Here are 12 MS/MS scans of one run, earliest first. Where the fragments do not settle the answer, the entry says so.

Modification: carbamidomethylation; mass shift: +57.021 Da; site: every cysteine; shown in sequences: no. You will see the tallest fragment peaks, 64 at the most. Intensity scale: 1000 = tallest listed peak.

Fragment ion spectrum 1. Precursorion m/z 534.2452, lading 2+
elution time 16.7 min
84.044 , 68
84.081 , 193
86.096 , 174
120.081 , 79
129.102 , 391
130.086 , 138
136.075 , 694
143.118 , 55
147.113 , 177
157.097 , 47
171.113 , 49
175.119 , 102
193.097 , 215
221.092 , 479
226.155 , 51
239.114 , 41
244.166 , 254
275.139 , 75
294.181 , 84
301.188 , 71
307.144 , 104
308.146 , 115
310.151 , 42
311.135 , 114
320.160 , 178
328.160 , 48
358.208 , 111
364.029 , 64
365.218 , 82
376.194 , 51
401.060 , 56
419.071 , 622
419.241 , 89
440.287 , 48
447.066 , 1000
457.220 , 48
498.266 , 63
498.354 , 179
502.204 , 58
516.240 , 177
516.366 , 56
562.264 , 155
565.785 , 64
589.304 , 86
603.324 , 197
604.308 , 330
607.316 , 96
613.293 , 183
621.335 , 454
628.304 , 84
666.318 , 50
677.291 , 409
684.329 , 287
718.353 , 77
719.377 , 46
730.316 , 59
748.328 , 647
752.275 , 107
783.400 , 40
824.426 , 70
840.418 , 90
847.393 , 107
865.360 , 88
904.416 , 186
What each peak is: {"147.11": "y1 +K", "301.19": "y3 +PG", "358.21": "y4 +G", "562.26": "y6 +GM(+15.99)", "677.29": "y7 +N(+0.98)", "748.33": "y8 +A", "847.39": "y9 +V", "904.42": "y10 +G", "221.09": "b2 +YG", "320.16": "b3 +V", "129.10": "y1-18", "130.09": "y1-17", "498.27": "y6-64", "613.29": "y7-64", "684.33": "y8-64", "783.40": "y9-64", "840.42": "y10-64", "193.10": "a2", "84.08": "imm. K-17", "136.08": "imm. Y"}
Call: YGVAN(+0.98)GM(+15.99)GPGK 95%

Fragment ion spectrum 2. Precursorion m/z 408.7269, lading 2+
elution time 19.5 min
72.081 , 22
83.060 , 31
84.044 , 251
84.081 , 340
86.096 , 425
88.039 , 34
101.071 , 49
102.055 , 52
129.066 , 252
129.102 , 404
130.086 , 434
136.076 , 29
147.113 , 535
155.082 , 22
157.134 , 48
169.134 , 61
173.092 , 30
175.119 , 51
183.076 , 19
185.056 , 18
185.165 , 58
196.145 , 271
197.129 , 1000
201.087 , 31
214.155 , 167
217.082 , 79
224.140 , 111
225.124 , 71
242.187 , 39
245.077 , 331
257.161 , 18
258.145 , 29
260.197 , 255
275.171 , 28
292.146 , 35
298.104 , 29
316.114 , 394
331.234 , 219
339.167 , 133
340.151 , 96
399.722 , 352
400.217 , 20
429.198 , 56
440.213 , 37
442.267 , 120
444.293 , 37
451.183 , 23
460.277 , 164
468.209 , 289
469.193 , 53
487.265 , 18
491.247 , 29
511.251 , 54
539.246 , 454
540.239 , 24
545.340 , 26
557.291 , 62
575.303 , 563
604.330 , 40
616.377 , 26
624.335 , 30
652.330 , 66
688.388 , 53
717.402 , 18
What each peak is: {"147.11": "y1 +K", "260.20": "y2 +L", "331.23": "y3 +A", "460.28": "y4 +E", "575.30": "y5 +D", "688.39": "y6 +I", "129.10": "y1-18", "130.09": "y1-17", "242.19": "y2-18", "442.27": "y4-18", "557.29": "y5-18", "224.14": "b2-18", "225.12": "b2-17", "339.17": "b3-18", "340.15": "b3-17", "468.21": "b4-18", "469.19": "b4-17", "539.25": "b5-18", "652.33": "b6-18", "101.07": "a1", "214.16": "a2", "399.72": "parent-18^2+", "400.22": "parent-17^2+", "173.09": "internal EA-28", "183.08": "internal EA-18", "201.09": "internal EA", "217.08": "internal DE-28", "245.08": "internal DE", "298.10": "internal DEA-18", "316.11": "internal DEA", "429.20": "internal IDEA", "84.04": "imm. E-18", "84.08": "imm. K-17", "86.10": "imm. L/I", "88.04": "imm. D", "102.06": "imm. E"}
Call: QIDEALK 98%

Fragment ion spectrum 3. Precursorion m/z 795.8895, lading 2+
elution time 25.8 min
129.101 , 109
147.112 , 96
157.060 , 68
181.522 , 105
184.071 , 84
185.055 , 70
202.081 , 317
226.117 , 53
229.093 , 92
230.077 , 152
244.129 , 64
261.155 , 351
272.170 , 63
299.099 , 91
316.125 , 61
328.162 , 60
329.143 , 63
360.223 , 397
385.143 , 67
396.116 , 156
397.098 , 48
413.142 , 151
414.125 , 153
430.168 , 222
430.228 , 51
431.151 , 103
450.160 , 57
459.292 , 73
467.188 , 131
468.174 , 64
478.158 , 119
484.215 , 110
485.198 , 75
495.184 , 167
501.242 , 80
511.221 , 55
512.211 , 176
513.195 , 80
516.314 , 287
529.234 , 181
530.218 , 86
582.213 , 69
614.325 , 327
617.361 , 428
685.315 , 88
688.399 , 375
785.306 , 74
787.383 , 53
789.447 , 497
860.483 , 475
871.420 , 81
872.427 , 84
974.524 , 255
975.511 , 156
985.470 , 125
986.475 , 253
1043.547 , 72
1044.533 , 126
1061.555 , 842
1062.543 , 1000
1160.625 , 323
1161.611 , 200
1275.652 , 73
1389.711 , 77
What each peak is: {"147.11": "y1 +K", "261.16": "y2 +N", "360.22": "y3 +V", "459.29": "y4 +V", "516.31": "y5 +G", "617.36": "y6 +T", "688.40": "y7 +A", "789.45": "y8 +T", "860.48": "y9 +A", "974.52": "y10 +N", "1061.56": "y11 +S", "1160.63": "y12 +V", "1275.65": "y13 +N(+0.98)", "202.08": "b2 +SN", "316.13": "b3 +N", "431.15": "b4 +N(+0.98)", "530.22": "b5 +V", "129.10": "y1-18", "244.13": "y2-17", "1043.55": "y11-18", "1044.53": "y11-17", "184.07": "b2-18", "185.06": "b2-17", "299.10": "b3-17", "413.14": "b4-18", "414.13": "b4-17", "512.21": "b5-18", "513.20": "b5-17", "785.31": "b8-17", "787.38": "parent-17^2+", "229.09": "internal NN", "230.08": "internal NN(+0.98)", "329.14": "internal NN(+0.98)V"}
Call: SNNN(+0.98)VSNATATGVVNK 95%

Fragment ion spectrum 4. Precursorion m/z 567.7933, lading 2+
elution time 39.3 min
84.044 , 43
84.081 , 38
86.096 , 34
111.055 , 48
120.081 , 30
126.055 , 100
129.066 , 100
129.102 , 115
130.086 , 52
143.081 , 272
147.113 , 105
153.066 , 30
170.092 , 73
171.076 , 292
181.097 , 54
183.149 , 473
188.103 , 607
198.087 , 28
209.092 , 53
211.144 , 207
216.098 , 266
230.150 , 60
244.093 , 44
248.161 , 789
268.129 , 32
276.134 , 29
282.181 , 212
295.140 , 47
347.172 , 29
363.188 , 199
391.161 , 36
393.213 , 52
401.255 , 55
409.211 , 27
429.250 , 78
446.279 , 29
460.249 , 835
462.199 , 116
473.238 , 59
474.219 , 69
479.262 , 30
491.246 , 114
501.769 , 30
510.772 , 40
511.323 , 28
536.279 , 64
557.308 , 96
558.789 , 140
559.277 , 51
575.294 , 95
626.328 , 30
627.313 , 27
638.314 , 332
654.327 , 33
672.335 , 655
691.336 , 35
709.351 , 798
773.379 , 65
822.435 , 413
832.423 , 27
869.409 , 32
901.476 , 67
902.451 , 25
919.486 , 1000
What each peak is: {"147.11": "y1 +K", "248.16": "y2 +T", "363.19": "y3 +N(+0.98)", "491.25": "y4 +Q", "638.31": "y5 +F", "709.35": "y6 +A", "822.44": "y7 +L", "919.49": "y8 +P", "460.25": "y8^2+", "510.77": "y9^2+ +T", "216.10": "b2 +NT", "129.10": "y1-18", "130.09": "y1-17", "230.15": "y2-18", "473.24": "y4-18", "474.22": "y4-17", "691.34": "y6-18", "901.48": "y8-18", "501.77": "y9-18^2+", "198.09": "b2-18", "295.14": "b3-18", "409.21": "b4-17", "479.26": "b5-18", "626.33": "b6-18", "627.31": "b6-17", "869.41": "b8-18", "188.10": "a2", "558.79": "parent-18^2+", "559.28": "parent-17^2+", "183.15": "internal PL-28", "211.14": "internal PL", "244.09": "internal QN(+0.98)", "276.13": "internal FQ", "282.18": "internal PLA", "347.17": "internal AFQ", "391.16": "internal FQN(+0.98)", "429.25": "internal PLAF", "462.20": "internal AFQN(+0.98)", "557.31": "internal PLAFQ", "672.34": "internal PLAFQN(+0.98)", "84.04": "imm. Q-17", "84.08": "imm. K-17", "86.10": "imm. L/I", "120.08": "imm. F"}
Call: NTPLAFQN(+0.98)TK 99%

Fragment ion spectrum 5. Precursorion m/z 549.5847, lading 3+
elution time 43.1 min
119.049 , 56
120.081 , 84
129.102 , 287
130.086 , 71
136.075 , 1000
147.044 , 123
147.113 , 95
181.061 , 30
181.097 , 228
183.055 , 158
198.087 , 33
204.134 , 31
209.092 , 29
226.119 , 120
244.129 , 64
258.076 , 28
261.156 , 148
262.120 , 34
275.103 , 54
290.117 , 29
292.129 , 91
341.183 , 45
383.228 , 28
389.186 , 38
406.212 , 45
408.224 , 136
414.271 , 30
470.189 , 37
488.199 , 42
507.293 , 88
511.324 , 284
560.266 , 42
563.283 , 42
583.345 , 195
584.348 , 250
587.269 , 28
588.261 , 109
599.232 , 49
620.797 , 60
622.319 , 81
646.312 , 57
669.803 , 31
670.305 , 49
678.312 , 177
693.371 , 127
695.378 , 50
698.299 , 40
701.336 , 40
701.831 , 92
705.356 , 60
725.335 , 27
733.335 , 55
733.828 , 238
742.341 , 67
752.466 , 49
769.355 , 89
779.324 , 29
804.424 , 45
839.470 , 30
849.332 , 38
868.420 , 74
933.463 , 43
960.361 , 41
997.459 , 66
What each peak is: {"147.11": "y1 +K", "261.16": "y2 +N", "408.22": "y3 +F", "507.29": "y4 +V", "622.32": "y5 +D", "769.36": "y6 +M(+15.99)", "868.42": "y7 +V", "997.46": "y8 +E", "563.28": "y9^2+ +K", "620.80": "y10^2+ +D", "678.31": "y11^2+ +N(+0.98)", "742.34": "y12^2+ +Q", "292.13": "b2 +YQ", "779.32": "b6", "129.10": "y1-18", "130.09": "y1-17", "244.13": "y2-17", "705.36": "y6-64", "804.42": "y7-64", "933.46": "y8-64", "646.31": "y11-64^2+", "669.80": "y11-17^2+", "733.34": "y12-18^2+", "733.83": "y12-17^2+", "275.10": "b2-17", "262.12": "internal FN", "488.20": "internal N(+0.98)DKE", "120.08": "imm. F", "136.08": "imm. Y", "670.31": "y11-17^2+ iso1"}
Call: YQN(+0.98)DKEVM(+15.99)DVFNK 99%

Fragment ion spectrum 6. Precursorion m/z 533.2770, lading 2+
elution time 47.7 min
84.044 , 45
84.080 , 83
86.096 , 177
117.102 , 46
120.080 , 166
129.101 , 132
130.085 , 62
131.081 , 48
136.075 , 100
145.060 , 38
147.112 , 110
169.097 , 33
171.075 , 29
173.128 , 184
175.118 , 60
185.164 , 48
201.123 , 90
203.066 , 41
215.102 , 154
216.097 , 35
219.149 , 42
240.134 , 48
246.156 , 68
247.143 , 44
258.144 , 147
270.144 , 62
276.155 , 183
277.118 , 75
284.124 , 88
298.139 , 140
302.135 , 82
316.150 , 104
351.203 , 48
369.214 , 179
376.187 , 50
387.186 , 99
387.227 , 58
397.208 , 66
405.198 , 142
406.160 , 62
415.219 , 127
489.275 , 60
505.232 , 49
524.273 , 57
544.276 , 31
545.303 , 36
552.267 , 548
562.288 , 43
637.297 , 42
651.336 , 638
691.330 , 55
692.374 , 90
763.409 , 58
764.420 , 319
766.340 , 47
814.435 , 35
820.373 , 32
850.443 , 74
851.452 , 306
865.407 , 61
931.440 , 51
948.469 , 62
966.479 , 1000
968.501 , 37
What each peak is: {"147.11": "y1 +K", "276.16": "y2 +E", "405.20": "y3 +E", "552.27": "y4 +F", "651.34": "y5 +V", "764.42": "y6 +I", "851.45": "y7 +S", "966.48": "y8 +N(+0.98)", "215.10": "b2 +VN(+0.98)", "302.14": "b3 +S", "415.22": "b4 +I", "129.10": "y1-18", "130.09": "y1-17", "258.14": "y2-18", "387.19": "y3-18", "948.47": "y8-18", "284.12": "b3-18", "397.21": "b4-18", "387.23": "a4", "524.27": "parent-18^2+", "173.13": "internal SI-28", "201.12": "internal SI", "203.07": "internal N(+0.98)S", "219.15": "internal VF-28", "247.14": "internal VF", "277.12": "internal FE", "298.14": "internal N(+0.98)SI-18", "316.15": "internal N(+0.98)SI", "376.19": "internal VFE", "406.16": "internal FEE", "505.23": "internal VFEE", "84.04": "imm. E-18", "84.08": "imm. K-17", "86.10": "imm. L/I", "120.08": "imm. F"}
Call: VN(+0.98)SIVFEEK 99%

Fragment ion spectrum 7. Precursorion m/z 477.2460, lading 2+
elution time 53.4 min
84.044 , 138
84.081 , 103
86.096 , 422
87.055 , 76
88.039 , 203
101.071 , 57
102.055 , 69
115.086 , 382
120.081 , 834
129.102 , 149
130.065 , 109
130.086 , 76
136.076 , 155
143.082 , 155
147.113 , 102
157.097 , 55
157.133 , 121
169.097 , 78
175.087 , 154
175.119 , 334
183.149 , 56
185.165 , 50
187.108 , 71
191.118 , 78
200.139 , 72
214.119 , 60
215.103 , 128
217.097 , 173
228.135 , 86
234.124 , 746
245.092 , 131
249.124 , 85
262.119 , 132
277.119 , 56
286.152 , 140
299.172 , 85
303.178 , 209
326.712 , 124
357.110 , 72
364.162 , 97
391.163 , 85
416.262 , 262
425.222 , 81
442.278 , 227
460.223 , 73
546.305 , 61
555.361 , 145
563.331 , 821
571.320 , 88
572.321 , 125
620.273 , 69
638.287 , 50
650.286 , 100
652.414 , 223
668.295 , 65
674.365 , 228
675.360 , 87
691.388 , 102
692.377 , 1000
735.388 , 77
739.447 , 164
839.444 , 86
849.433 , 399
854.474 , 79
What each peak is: {"175.12": "y1 +R", "303.18": "y2 +Q", "416.26": "y3 +I", "563.33": "y4 +F", "692.38": "y5 +Q(+0.98)", "839.44": "y6 +F", "262.12": "b2 +NF", "391.16": "b3 +Q(+0.98)", "286.15": "y2-17", "546.31": "y4-17", "245.09": "b2-17", "87.06": "a1", "234.12": "a2", "249.12": "internal FQ(+0.98)-28", "277.12": "internal FQ(+0.98)", "84.04": "imm. Q-17", "86.10": "imm. L/I", "101.07": "imm. Q", "120.08": "imm. F"}
Call: NFQ(+0.98)FIQR 99%

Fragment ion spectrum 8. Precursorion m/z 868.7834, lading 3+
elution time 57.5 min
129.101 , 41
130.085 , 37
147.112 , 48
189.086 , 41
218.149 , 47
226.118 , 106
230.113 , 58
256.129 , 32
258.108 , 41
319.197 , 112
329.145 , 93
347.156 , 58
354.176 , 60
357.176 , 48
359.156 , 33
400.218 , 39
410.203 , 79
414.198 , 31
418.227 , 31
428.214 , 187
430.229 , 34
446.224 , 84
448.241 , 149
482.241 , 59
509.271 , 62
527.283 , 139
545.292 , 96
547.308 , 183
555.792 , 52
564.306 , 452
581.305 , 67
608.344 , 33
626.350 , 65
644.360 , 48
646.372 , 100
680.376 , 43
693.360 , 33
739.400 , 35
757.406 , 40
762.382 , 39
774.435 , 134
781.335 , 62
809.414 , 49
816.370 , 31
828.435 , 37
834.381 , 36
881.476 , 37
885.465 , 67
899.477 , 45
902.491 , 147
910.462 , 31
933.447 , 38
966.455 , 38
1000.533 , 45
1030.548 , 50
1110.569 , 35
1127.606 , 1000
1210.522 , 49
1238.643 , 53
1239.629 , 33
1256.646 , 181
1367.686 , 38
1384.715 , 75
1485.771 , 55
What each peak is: {"147.11": "y1 +K", "218.15": "y2 +A", "319.20": "y3 +T", "448.24": "y4 +E", "547.31": "y5 +V", "646.37": "y6 +V", "774.44": "y7 +Q", "902.49": "y8 +Q", "1030.55": "y9 +Q", "1127.61": "y10 +P", "564.31": "y10^2+", "1256.65": "y11 +Q(+0.98)", "1384.72": "y12 +Q", "189.09": "b2 +ST", "347.16": "b4 +GT", "446.22": "b5 +V", "545.29": "b6 +V", "644.36": "b7 +V", "129.10": "y1-18", "130.09": "y1-17", "430.23": "y4-18", "757.41": "y7-17", "885.47": "y8-17", "1110.57": "y10-17", "555.79": "y10-17^2+", "1238.64": "y11-18", "1239.63": "y11-17", "1367.69": "y12-17", "329.15": "b4-18", "428.21": "b5-18", "527.28": "b6-18", "626.35": "b7-18", "899.48": "b10-18", "1000.53": "b11-18", "418.23": "a5", "226.12": "internal PQ", "230.11": "internal TQ", "258.11": "internal QQ(+0.98)", "354.18": "internal PQQ", "359.16": "internal TQQ(+0.98)", "581.31": "internal PQQQV", "680.38": "internal PQQQVV"}
Call: STGTVVVTTATTTQQ(+0.98)PQQQVVETAK 98%

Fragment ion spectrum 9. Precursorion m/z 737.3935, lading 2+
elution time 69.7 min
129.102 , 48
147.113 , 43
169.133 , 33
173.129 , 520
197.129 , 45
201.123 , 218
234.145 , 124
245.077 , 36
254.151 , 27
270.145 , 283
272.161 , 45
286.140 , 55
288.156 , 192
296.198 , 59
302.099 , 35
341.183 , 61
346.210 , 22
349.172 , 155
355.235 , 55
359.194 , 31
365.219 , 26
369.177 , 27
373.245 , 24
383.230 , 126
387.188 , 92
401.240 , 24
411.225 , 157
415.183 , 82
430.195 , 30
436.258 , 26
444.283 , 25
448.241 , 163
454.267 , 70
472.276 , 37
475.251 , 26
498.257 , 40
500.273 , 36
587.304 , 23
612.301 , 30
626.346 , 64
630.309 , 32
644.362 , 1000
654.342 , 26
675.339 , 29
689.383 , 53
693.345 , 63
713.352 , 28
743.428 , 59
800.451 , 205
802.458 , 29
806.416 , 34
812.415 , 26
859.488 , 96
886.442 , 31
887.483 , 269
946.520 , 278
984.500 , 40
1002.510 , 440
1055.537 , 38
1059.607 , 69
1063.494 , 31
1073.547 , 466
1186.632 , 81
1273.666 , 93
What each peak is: {"147.11": "y1 +K", "234.15": "y2 +S", "349.17": "y3 +D", "448.24": "y4 +V", "644.36": "y6 +PV", "743.43": "y7 +V", "800.45": "y8 +G", "887.48": "y9 +S", "1002.51": "y10 +D", "1073.55": "y11 +A", "1186.63": "y12 +L", "1273.67": "y13 +S", "201.12": "b2 +SL", "288.16": "b3 +S", "401.24": "b4 +L", "472.28": "b5 +A", "587.30": "b6 +D", "129.10": "y1-18", "626.35": "y6-18", "984.50": "y10-18", "1055.54": "y11-18", "270.15": "b3-18", "383.23": "b4-18", "454.27": "b5-18", "713.35": "b8-18", "812.42": "b9-18", "173.13": "a2", "373.25": "a4", "444.28": "a5", "169.13": "internal VP-28", "197.13": "internal VP", "254.15": "internal GVP", "272.16": "internal SLA", "296.20": "internal VPV", "341.18": "internal SGVP", "387.19": "internal SLAD", "411.23": "internal PVVD", "498.26": "internal PVVDS"}
Call: SLSLADSGVPVVDSK 99%

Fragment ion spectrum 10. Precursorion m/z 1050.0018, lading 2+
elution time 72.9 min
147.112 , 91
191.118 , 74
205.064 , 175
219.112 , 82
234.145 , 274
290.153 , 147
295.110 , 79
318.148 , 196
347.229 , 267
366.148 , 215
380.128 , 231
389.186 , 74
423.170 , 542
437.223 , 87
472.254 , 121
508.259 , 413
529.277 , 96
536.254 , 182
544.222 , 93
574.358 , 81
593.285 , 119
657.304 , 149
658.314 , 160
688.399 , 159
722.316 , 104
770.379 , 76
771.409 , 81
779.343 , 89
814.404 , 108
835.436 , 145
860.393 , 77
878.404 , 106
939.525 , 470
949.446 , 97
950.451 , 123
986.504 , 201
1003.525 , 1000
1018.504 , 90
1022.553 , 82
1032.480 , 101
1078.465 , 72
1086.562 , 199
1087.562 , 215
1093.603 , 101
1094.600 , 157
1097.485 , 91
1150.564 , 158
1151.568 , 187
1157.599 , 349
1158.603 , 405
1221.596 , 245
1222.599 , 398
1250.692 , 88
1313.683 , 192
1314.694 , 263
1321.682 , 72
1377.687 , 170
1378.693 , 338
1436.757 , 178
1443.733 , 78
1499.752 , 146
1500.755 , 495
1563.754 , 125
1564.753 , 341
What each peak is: {"147.11": "y1 +K", "234.15": "y2 +S", "347.23": "y3 +L", "574.36": "y5 +NI", "688.40": "y6 +N", "1150.56": "y10", "1221.60": "y11 +A", "1377.69": "y13 +GV", "1563.75": "y15 +GE", "219.11": "b2 +AF", "366.15": "b3 +M(+15.99)", "423.17": "b4 +G", "536.25": "b5 +I", "722.32": "b7 +GE", "779.34": "b8 +G", "878.40": "b9 +V", "949.45": "b10 +A", "472.25": "b5-64", "529.28": "b6-64", "814.40": "b9-64", "860.39": "b9-18", "191.12": "a2", "508.26": "a5", "318.15": "internal M(+15.99)GI", "1151.57": "y10 iso1"}
Call: AFM(+15.99)GIGEGVAMPAM(+31.99)NNILSK 45% or AFM(+15.99)GIGEGVAM(+31.99)PAMNNILSK 45%

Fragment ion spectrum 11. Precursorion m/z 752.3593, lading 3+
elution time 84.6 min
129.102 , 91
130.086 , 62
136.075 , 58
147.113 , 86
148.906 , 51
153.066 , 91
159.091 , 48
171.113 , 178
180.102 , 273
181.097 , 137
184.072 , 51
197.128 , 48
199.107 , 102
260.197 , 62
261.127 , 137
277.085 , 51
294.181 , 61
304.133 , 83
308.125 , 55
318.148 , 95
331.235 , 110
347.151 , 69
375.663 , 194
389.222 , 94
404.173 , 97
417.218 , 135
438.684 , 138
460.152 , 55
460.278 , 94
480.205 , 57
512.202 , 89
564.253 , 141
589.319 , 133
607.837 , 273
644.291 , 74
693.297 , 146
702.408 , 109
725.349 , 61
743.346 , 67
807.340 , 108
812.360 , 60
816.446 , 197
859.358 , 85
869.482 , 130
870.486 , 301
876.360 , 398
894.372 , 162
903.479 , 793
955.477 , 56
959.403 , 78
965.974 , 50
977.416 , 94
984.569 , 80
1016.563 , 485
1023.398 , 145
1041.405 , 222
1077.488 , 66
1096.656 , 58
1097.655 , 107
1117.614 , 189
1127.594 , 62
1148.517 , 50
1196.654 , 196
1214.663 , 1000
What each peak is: {"147.11": "y1 +K", "260.20": "y2 +L", "331.24": "y3 +A", "460.28": "y4 +E", "589.32": "y5 +E", "702.41": "y6 +L", "816.45": "y7 +N", "903.48": "y8 +S", "1016.56": "y9 +L", "1117.61": "y10 +T", "1214.66": "y11 +P", "607.84": "y11^2+", "564.25": "b5", "693.30": "b6 +E", "807.34": "b8 +GG", "894.37": "b9 +S", "1041.41": "b10 +M(+15.99)", "129.10": "y1-18", "130.09": "y1-17", "1196.65": "y11-18", "876.36": "b9-18", "977.42": "b10-64", "1023.40": "b10-18", "171.11": "internal PT-28", "181.10": "internal PT-18", "199.11": "internal PT"}
Call: LMGVM(+31.99)EGGSM(+15.99)PTLSNLEEALK 60% or LM(+31.99)GVMEGGSM(+15.99)PTLSNLEEALK 30%

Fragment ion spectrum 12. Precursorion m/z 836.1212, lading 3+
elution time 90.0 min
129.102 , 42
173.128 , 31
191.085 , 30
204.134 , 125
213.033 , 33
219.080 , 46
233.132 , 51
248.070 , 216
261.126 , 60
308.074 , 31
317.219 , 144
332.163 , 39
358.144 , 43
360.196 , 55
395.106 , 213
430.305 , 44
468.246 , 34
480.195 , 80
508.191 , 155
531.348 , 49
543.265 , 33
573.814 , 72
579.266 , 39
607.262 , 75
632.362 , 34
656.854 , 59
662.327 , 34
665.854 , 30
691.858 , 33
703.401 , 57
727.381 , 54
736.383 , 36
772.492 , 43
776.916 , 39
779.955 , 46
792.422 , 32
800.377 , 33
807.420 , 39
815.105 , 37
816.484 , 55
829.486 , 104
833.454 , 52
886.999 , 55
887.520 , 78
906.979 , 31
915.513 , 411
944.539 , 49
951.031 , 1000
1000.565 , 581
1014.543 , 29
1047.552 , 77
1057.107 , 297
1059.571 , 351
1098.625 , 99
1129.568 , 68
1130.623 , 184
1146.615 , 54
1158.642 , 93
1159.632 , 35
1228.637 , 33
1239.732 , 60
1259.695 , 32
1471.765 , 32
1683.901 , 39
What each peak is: {"632.36": "y6", "703.40": "y7 +A", "816.48": "y8 +L", "887.52": "y9 +A", "944.54": "y10 +G", "1059.57": "y11 +N(+0.98)", "1158.64": "y12 +V", "1259.70": "y13 +T", "219.08": "b2 +M(+15.99)A", "332.16": "b3 +L", "1047.55": "b9", "1146.62": "b10 +V", "573.81": "b10^2+", "129.10": "y1-18", "665.85": "b12-18^2+", "191.09": "a2"}
Call: M(+15.99)ALDYKVPIVTTVN(+0.98)GALATAEAIK 99%

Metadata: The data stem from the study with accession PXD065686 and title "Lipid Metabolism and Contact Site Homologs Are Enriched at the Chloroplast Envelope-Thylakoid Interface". The sample comes from Lathyrus oleraceus. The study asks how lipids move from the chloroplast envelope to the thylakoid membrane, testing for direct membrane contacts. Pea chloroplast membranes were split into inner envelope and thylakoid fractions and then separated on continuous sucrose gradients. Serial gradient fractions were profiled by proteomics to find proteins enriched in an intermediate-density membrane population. Sample conditions: material: chloroplast membrane fraction; extract: sucrose gradient membrane fraction, in-gel tryptic digest. Protease for the digest: trypsin. The instrument in this experiment was Orbitrap Eclipse.